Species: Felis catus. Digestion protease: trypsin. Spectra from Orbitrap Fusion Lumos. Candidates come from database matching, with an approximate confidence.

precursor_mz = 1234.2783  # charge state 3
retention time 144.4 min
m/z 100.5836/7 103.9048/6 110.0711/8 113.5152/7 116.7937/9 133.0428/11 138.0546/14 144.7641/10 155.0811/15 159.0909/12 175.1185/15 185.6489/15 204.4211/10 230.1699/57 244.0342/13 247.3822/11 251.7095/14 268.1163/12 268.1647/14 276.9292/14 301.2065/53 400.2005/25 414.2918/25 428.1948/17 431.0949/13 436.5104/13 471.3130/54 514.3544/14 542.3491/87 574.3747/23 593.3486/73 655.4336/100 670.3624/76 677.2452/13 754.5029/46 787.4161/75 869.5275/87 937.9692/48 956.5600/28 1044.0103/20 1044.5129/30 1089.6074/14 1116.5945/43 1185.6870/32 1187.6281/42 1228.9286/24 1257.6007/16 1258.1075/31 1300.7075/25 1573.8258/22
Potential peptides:
* [+229.1629]-ALGALVDSC[+57.0215]APGLC[+57.0215]PDWDSWDASK[+229.1629]PVNNAR (99%)
Modifications: a TMT 6/10/11-plex tag on the N-terminus, carbamidomethylation on C9, carbamidomethylation on C14 and a TMT 6/10/11-plex tag on K24; Share of listed intensity explained: 81%; Bonds covered: 17 of 29; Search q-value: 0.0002; Source protein: Calponin-homology (CH) domain-containing protein (FLNA, A0ABI7VSR4); Position in protein: 197-226; Organism: Felis catus; Measured neutral mass: 3699.813 Da
Identified fragments:
y1 175.1185
y6 670.3624
y9 1185.6870
y9²⁺ 593.3486
y10 1300.7075
y12 1573.8258
y12²⁺ 787.4161
y14²⁺ 937.9692
y16²⁺ 1044.0103
y20²⁺ 1257.6007
b1 301.2065
b2 414.2918
b3 471.3130
b4 542.3491
b5 655.4336
b6 754.5029
b7 869.5275
b8 956.5600
b9 1116.5945
b10 1187.6281
a4 514.3544
internal PG 155.0811
internal PGL 268.1647
internal PGLC[+57.0215] 428.1948
Imm-C(cam) 133.0428
Imm-W 159.0909
tag ion 230.1699
y16²⁺ isotope 1044.5129
y20²⁺ isotope 1258.1075